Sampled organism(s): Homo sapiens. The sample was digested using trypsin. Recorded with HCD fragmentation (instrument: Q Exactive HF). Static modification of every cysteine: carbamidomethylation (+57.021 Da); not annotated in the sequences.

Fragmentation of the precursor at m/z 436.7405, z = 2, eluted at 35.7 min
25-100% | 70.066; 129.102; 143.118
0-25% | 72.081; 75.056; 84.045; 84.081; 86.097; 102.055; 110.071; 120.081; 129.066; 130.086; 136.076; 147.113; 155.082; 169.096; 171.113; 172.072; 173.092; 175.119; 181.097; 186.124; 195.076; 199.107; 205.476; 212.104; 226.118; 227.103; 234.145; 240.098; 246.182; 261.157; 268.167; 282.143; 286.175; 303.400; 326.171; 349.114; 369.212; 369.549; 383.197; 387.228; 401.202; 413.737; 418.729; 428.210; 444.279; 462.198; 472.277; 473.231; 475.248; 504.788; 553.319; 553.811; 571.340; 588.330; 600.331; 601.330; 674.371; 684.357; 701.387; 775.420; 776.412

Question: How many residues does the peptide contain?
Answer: It contains 8 residues.

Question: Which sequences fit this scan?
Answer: PTTTPEVK, 0.98

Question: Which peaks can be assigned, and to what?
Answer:
y1: 147.11
y2: 246.18
y4: 472.28
y6: 674.37
y7: 775.42
b2: 199.11
b4: 401.20
y1-H2O: 129.10
y1-NH3: 130.09
b2-H2O: 181.10
b3-H2O: 282.14
b4-H2O: 383.20
a2: 171.11
int PE: 227.10
int PEV: 326.17
immonium P: 70.07
immonium V: 72.08
immonium E-H2O: 84.05
immonium K-NH3: 84.08
immonium E: 102.06